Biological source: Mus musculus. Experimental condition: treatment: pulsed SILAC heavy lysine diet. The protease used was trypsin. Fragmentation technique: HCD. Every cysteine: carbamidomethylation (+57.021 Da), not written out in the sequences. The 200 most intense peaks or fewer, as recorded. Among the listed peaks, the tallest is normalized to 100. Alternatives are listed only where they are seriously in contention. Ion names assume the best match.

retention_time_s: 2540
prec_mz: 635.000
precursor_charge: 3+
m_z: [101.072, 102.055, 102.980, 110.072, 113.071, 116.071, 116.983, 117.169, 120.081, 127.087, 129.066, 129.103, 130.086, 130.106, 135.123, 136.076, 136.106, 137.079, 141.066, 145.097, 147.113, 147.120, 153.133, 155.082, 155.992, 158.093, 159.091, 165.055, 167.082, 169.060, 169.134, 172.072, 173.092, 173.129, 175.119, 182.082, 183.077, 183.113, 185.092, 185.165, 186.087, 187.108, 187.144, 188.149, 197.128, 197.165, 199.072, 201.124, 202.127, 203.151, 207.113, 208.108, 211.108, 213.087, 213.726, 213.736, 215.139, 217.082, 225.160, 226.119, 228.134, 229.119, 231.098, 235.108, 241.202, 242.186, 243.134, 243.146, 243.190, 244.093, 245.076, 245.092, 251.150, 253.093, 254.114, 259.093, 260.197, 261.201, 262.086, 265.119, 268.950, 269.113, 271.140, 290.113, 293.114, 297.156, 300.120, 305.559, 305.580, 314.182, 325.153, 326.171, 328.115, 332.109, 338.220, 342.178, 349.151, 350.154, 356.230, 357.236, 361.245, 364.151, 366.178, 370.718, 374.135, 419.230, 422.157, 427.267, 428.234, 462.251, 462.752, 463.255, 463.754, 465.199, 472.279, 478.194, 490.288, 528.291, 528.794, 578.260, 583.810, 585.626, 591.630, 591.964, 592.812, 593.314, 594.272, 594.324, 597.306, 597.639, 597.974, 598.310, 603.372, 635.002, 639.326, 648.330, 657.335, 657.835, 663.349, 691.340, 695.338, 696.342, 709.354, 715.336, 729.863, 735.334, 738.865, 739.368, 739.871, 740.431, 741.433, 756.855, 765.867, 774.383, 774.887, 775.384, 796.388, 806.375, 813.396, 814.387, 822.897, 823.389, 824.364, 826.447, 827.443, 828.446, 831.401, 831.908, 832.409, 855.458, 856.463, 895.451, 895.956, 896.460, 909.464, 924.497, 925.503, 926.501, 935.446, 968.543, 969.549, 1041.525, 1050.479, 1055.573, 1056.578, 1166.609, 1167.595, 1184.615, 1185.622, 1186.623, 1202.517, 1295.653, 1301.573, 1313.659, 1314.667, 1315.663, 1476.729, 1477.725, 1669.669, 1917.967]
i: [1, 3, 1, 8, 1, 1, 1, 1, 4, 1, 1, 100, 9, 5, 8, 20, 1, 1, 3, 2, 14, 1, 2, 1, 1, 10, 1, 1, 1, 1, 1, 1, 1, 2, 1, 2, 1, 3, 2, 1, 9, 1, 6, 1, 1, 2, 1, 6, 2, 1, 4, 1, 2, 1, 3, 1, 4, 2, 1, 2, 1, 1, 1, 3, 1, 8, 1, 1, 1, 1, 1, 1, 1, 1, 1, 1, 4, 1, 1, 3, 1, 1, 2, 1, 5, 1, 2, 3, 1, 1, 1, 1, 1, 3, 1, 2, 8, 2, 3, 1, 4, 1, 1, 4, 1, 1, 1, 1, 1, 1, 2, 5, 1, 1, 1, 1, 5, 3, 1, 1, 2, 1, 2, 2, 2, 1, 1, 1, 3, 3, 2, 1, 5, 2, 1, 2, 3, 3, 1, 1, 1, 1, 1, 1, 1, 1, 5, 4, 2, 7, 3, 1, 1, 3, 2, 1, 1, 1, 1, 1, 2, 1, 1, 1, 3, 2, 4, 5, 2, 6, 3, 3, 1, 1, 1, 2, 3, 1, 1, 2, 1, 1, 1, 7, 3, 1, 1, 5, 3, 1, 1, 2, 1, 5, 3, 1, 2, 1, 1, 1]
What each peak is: y1 +K = 147.113, y2 +L = 260.197, y3 +T = 361.245, y4 +E = 490.288, y5 +L = 603.372, y6 +H = 740.431, y6(2+) = 370.718, y7 +D = 855.458, y7(2+) = 428.234, y8 +L = 968.543, y9 +S = 1055.573, y9(2+) = 528.291, y10 +E = 1184.615, y10(2+) = 592.812, y11 +E = 1313.659, y11(2+) = 657.335, y12 +Y = 1476.729, y12(2+) = 738.865, y13(2+) +A = 774.383, y14(2+) +N = 831.401, y15(2+) +K = 895.451, y15(3+) = 597.306, b2 +IK = 242.186, b3 +N = 356.230, b4 +A = 427.267, b8 = 935.446, y1-H2O = 129.103, y1-NH3 = 130.086, y4-H2O = 472.279, y7-H2O(2+) = 419.230, y10-H2O = 1166.609, y10-NH3 = 1167.595, y10-H2O(2+) = 583.810, y11-H2O = 1295.653, y11-H2O(2+) = 648.330, y12-H2O(2+) = 729.863, y13-NH3(2+) = 765.867, y14-NH3(2+) = 822.897, b2-NH3 = 225.160, b3-H2O = 338.220, b14-H2O(2+) = 813.396, precursor(3+) = 635.002, int. KNA = 314.182, int. NAY = 349.151, int. AYE = 364.151, int. LDH = 366.178, int. YEE = 422.157, int. NAYE = 478.194, E immonium = 102.055, H immonium = 110.072, Y immonium = 136.076, y1-H2O isotope = 130.106, Y immonium isotope = 137.079, b2 isotope = 243.190, y2 isotope = 261.201, int. NAY isotope = 350.154, b3 isotope = 357.236, y9(2+) isotope = 528.794, y10(2+) isotope = 593.314, y15(3+) isotope = 597.639, y15(3+) 2nd isotope = 597.974, y15(3+) 3rd isotope = 598.310, y11(2+) isotope = 657.835, y12(2+) isotope = 739.368, y12(2+) 2nd isotope = 739.871, y6 isotope = 741.433, y13(2+) isotope = 774.887, y13(2+) 2nd isotope = 775.384, y14(2+) isotope = 831.908, y14(2+) 2nd isotope = 832.409, y7 isotope = 856.463, y15(2+) isotope = 895.956, y15(2+) 2nd isotope = 896.460, y8 isotope = 969.549, y9 isotope = 1056.578, y10 isotope = 1185.622, y10 2nd isotope = 1186.623, y11 isotope = 1314.667, y11 2nd isotope = 1315.663, y12 isotope = 1477.725
Call: IKNAYEESLDHLETLK (confidence 0.99)
PTMs: none; Molecular formula: C84H135N21O29; Theoretical neutral mass: 1901.9735 Da; Matched intensity: 64%; Cleavages seen: 15 of 15; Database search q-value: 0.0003; Protein match: Myosin-1 (Myh1, Q5SX40); Protein positions: 1491-1506; Species: Mus musculus; Neutral mass: 1901.978 Da; Residues the ladder does not order: none